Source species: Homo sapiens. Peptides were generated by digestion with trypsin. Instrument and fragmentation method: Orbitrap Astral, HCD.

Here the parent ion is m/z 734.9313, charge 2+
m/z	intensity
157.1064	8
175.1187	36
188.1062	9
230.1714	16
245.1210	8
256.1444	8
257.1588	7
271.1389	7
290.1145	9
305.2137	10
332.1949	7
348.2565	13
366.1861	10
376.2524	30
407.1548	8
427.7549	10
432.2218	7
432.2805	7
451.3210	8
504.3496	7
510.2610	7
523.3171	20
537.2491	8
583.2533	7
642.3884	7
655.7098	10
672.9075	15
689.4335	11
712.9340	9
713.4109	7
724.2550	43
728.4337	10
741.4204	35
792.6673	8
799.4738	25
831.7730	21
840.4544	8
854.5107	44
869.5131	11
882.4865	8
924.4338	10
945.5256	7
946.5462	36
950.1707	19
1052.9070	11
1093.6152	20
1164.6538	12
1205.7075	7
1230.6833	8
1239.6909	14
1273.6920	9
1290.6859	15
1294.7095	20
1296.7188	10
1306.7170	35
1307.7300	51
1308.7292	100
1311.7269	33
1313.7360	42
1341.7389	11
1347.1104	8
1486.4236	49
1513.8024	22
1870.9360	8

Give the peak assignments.
157.1064  y1-H2O
175.1187  y1
257.1588  y2-NH3
271.1389  internal NGV
305.2137  tag ion
332.1949  internal FAL
348.2565  a1
376.2524  b1
523.3171  b2
642.3884  a3
728.4337  y7
741.4204  b4
799.4738  y8
854.5107  b5
946.5462  y9
1093.6152  y10

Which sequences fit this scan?
(tmtpro)-AFFALVANGVR (prob. 0.99)